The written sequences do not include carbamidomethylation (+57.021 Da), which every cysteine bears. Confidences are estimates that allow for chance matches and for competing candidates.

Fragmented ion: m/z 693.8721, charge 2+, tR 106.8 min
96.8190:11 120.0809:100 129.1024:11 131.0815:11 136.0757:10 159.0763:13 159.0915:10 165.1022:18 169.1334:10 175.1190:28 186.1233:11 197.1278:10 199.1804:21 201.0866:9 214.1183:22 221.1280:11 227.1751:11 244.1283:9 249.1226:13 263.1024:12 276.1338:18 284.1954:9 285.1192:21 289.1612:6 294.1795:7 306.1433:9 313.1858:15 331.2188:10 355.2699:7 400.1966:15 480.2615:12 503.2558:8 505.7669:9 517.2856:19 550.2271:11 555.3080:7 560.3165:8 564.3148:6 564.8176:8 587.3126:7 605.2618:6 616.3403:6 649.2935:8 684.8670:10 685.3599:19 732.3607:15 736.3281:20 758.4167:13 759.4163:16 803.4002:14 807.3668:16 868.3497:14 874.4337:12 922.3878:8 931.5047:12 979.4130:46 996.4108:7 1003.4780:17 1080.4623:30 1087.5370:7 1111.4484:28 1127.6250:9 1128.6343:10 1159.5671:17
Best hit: LIGVEAAGDGVATGR as its M+1 isotope, probability 0.90; else NVVLELSDGERR, probability 0.05
More than one sequence is compatible with the scan.
Elemental formula: C58H100N18O21; Matched intensity: 16%; Bond coverage: 8 of 14; Precursor neutral mass: 1385.730 Da (M+1 peak)
Explained peaks, assuming the first: y1+ at 175.1190; a2+ at 199.1804; b2+ at 227.1751; b3+ at 284.1954; y6+ at 560.3165; y8+ at 732.3607; y9+ at 803.4002; y10+ at 874.4337; y11+ at 1003.4780; y13+ at 1159.5671

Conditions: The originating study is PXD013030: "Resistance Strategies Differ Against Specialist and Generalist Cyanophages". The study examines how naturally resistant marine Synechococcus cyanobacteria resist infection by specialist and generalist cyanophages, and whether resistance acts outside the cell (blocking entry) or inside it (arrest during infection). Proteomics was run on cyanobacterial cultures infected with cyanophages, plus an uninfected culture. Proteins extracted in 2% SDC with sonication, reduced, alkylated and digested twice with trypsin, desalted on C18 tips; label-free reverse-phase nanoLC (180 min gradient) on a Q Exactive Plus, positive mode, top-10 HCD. Experimental condition: organism: Synechococcus; treatment: uninfected. Digestion of the proteins employed trypsin. Dissociation method: HCD.